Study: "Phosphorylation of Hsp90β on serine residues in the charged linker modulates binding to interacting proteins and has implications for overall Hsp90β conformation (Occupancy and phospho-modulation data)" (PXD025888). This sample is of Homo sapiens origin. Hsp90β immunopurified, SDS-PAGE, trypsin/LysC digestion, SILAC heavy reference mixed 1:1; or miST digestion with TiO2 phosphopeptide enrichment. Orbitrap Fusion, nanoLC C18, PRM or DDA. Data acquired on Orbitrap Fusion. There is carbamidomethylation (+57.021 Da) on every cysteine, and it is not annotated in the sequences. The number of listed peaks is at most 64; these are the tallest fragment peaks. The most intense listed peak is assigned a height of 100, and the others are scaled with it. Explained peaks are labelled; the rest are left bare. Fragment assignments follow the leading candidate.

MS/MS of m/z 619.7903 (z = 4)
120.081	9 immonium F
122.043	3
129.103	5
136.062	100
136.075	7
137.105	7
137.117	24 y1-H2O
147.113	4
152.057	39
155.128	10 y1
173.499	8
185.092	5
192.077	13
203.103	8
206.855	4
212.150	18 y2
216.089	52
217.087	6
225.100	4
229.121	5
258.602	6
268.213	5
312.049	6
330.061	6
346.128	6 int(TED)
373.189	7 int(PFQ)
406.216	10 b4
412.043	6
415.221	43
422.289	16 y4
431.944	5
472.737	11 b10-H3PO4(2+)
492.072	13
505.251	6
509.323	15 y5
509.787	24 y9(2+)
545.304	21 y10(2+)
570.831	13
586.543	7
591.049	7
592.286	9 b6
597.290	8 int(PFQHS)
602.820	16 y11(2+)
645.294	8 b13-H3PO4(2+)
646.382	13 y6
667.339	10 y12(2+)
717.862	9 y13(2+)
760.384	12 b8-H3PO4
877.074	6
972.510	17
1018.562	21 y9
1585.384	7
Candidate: K[Label:13C(6)15N(2)]PGDGEVS[Phospho]PSTEDAPFQHSPLGK[Label:13C(6)15N(2)] (prob. 95%)
Modified residues: a heavy SILAC label on K1, phosphorylation on S8 and a heavy SILAC label on K23; Elemental formula: C91[13C]12H159N24[15N]4O40P; Explained intensity: 39%; Backbone bonds with an ion: 12 of 22; From protein: Germinal-center associated nuclear protein (MCM3AP, O60318); Taxon: Homo sapiens; Measured neutral mass: 2475.132 Da